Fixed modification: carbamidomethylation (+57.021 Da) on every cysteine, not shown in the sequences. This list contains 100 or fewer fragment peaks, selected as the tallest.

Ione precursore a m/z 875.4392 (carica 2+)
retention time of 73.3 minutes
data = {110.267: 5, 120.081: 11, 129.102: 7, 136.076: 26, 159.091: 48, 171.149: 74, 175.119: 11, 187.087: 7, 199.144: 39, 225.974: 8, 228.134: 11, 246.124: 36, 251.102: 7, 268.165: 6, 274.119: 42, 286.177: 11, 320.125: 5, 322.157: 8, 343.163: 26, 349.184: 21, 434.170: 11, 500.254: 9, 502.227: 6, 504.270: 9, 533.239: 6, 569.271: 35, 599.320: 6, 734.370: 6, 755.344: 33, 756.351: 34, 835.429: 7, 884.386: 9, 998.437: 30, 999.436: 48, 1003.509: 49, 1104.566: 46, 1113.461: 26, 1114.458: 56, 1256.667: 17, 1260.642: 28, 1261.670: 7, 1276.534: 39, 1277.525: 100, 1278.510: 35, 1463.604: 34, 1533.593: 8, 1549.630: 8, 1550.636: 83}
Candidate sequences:
1. INDFGVTPATMVVEEK: very strong
Chemical formula: C77H124N18O26S
Theoretical neutral mass: 1748.8655 Da
Intensity explained: 17%
Bonds covered: 8 of 15
From protein: Glabrous enhancer-binding protein-like DBD domain-containing protein (LOC101262473, A0A3Q7F8W3)
Location: 91-106
Observed mass: 1748.864 Da
Order taken from the database: I1-N2, G5-V6, P8-A9, M11-V12, V13-K16
Marked peaks: y4 = 504.270, y6 = 734.370, y7 = 835.429, y9 = 1003.509, y10 = 1104.566, y12 = 1260.642, b2 = 228.134, b3 = 343.163, y1-H2O = 129.102, imm F = 120.081
Likely also present: VVSWYDNEWGYSSR (2+, m/z 874.39): y1 = 175.119, b2 = 199.144, b3 = 286.177, y3 = 349.184, y5 = 569.271, y6 = 755.344, y8 = 998.437, y9 = 1113.461, y10 = 1276.534, y12 = 1549.630

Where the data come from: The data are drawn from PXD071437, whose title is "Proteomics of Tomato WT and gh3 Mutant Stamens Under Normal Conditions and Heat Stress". Sampled organism(s): Solanum lycopersicum. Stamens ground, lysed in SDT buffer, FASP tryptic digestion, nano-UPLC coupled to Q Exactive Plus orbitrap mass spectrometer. Recorded for this sample: strain: Micro-Tom; material: stamens from 10 mm floral buds. The peptides come from proteins digested with trypsin.